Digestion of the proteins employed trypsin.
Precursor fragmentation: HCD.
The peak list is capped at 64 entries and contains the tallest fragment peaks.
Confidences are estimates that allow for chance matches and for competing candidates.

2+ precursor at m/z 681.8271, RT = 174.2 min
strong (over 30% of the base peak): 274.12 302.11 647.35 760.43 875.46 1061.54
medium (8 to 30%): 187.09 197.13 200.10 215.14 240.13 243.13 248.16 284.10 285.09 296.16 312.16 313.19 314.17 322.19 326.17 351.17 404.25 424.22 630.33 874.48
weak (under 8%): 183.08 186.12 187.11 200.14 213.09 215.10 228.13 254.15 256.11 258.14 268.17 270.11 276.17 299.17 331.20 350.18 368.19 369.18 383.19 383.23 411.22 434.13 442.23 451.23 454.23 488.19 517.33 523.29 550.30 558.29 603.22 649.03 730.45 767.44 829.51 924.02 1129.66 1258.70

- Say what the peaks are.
  322.19 [y2]; 451.23 [y3]; 550.30 [y4]; 647.35 [y5]; 760.43 [y6]; 875.46 [y7]; 1061.54 [y8]; 302.11 [b2]; 488.19 [b3]; 603.22 [b4]; 630.33 [y5-NH3]; 284.10 [b2-H2O]; 274.12 [a2]; 197.13 [internal-PV]; 326.17 [internal-DLP]

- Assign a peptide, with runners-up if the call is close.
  {"DWWDLPVEFR": "near certain"}